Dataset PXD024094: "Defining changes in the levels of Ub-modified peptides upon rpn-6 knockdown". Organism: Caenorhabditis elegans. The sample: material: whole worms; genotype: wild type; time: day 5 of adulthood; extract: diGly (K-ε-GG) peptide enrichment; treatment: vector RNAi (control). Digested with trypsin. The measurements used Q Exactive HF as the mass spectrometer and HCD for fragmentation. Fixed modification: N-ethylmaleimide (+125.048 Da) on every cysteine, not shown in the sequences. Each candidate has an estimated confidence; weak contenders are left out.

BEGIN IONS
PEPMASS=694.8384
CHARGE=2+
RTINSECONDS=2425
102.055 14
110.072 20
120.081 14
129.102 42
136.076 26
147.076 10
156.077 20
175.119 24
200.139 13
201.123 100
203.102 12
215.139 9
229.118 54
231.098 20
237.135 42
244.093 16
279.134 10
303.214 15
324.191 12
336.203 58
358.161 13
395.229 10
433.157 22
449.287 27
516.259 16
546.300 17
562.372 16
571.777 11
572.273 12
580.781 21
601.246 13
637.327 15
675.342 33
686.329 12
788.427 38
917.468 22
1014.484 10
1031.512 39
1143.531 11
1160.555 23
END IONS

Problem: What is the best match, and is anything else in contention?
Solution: DLENELENEKR
Confidence: near certain
Competing matches: none in contention

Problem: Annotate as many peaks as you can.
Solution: y1 (175.119), y2 (303.214), y4 (546.300), y5 (675.342), y6 (788.427), y7 (917.468), y8 (1031.512), y8(2+) (516.259), y9 (1160.555), y9(2+) (580.781), y10(2+) (637.327), b2 (229.118), b3 (358.161), b5 (601.246), y8-NH3 (1014.484), y9-NH3 (1143.531), y9-H2O(2+) (571.777), y9-NH3(2+) (572.273), a2 (201.123), parent-NH3(2+) (686.329), int. EN (244.093), imm(E) (102.055)

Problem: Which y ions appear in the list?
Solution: y1, y2, y4, y5, y6, y7, y8, y9 and y10.

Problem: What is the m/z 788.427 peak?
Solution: m/z: 788.427 | Ion: y6 | Description: the last 6 residues (LENEKR), charge 1+

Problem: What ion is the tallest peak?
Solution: The annotation at m/z 201.123 is a2, which stands for the first 2 residues (DL), charge 1+, minus CO.

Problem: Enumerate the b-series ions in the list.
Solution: b2, b3 and b5.